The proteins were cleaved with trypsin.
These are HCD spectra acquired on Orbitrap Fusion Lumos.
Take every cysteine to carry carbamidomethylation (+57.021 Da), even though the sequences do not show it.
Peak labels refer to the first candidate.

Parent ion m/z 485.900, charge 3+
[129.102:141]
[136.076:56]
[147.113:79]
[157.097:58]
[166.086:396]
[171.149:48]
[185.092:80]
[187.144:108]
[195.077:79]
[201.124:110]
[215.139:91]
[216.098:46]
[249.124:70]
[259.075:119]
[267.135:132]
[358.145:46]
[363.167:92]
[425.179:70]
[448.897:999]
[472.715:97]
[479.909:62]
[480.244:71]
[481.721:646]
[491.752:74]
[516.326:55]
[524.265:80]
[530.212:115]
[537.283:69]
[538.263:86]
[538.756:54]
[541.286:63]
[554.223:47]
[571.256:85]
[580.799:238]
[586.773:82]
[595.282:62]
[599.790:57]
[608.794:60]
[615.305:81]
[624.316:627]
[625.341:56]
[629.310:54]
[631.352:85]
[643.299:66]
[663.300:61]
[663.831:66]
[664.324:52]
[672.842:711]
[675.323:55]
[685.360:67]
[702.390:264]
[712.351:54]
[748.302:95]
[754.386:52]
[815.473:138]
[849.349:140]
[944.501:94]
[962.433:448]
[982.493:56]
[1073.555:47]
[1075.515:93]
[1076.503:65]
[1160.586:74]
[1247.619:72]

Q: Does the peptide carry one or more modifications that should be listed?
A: No, none.

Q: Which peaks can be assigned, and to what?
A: 166.086: y1 +F, 267.135: y2 +T, 215.139: b2 +LT, 675.323: b6, 962.433: b9 +TAD, 481.721: b9 2+, 1075.515: b10 +I, 538.263: b10 2+, 595.282: b11 2+ +N, 249.124: y2-H2O, 363.167: y3-H2O, 663.300: y6-NH3, 472.715: b9-H2O 2+, 586.773: b11-NH3 2+, 187.144: a2

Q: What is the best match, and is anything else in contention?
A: LTGHHETADINTF
Match probability: 0.99
Alternatives: nothing close